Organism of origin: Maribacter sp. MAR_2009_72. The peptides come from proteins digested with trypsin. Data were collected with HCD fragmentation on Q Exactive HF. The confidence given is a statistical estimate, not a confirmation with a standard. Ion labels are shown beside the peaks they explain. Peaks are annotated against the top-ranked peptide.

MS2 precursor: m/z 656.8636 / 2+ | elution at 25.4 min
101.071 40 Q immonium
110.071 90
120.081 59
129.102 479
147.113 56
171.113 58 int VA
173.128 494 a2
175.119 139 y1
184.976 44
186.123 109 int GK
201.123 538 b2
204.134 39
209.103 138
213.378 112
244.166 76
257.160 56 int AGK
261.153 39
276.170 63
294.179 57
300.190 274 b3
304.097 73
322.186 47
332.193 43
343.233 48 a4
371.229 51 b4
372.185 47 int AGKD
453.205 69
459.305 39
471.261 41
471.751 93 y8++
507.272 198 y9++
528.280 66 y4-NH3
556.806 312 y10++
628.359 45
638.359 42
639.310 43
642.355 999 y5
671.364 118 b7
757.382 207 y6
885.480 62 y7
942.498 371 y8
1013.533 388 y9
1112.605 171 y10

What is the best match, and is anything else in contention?
SIVAGKDPQLER
Posterior probability: 99%
Lower-ranked matches: -

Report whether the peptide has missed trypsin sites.
Total missed: 1 (after K6).